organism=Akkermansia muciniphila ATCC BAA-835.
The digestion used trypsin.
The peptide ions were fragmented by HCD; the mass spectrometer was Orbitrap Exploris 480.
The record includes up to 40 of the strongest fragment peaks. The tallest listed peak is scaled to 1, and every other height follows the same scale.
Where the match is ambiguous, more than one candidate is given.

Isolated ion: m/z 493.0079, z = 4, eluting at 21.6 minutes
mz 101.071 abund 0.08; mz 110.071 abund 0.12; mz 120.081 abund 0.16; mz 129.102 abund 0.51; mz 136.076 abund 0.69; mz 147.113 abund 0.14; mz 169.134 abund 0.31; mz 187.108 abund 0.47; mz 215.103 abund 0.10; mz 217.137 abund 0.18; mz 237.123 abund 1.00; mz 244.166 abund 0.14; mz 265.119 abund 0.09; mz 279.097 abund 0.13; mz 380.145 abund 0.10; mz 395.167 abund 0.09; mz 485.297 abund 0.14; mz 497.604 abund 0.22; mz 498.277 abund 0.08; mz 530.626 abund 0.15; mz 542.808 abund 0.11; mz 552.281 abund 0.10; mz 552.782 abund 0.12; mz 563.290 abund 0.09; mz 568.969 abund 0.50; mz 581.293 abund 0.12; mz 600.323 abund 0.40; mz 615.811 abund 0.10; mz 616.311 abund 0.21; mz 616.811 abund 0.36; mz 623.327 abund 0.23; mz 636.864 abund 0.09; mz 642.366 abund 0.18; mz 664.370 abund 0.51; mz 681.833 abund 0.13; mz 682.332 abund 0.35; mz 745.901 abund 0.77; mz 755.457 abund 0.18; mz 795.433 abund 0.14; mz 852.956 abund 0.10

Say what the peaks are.
immonium Q (101.071); y1-H2O (129.102); immonium Y (136.076); y1 (147.113); internal DV-CO (187.108); internal DV (215.103); a2 (237.123); y2 (244.166); b2 (265.119); internal YD (279.097); b3 (380.145); y8++ (485.297); y12+++ (497.604); y13+++ (530.626); y9++ (542.808); y14+++ (568.969); y10++ (600.323); y15+++ (623.327); y5 (642.366); y11++ (664.370); y12++ (745.901); y6 (755.457); y13++ (795.433); y14++ (852.956)

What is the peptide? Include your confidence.
TYDVYKDDTLLNRQPK
P(correct): 99%
Other possibilities: n/a

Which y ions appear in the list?
y1, y2, y5, y6, y8, y9, y10, y11, y12, y13, y14 and y15.

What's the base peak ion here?
The peak at m/z 237.123 comes from a2, that is, the first 2 residues (TY), charge 1+, minus CO.